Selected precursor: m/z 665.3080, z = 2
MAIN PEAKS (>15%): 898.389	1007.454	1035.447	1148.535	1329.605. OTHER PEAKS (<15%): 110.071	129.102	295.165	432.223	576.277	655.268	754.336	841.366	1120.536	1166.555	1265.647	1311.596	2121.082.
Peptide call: [Gln->pyro-Glu]-QEREEVSGHLY (prob. 0.99)
PTMs: cyclisation to pyroglutamate on the N-terminus
Theoretical neutral mass: 1328.5997 Da
Precursor error: +1.3 ppm
Matched intensity: 94%
Bonds covered: 6 of 10
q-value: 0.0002
From protein: Protein FAM234A (FAM234A, Q9H0X4)
Location: 232-242
Organism: Homo sapiens
Order not fixed by the main ion series: Q1-E5
Fragment annotation: 110.071 is immonium H | 295.165 is y2 | 432.223 is y3 | 576.277 is y5 | 655.268 is b5 | 754.336 is b6 | 841.366 is b7 | 898.389 is b8 | 1007.454 is a9 | 1035.447 is b9 | 1120.536 is a10 | 1148.535 is b10 | 1329.605 is prec

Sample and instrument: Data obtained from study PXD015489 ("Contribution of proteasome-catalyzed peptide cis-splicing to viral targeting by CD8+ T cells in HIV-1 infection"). Organism of origin: Homo sapiens. The sample: strain: C8166; material: T cell line cells; treatment: uninfected; extract: HLA class I-bound peptides (W6/32 immunoprecipitation). Enzyme field: none; sample not digested. Data were collected on Orbitrap Fusion Lumos.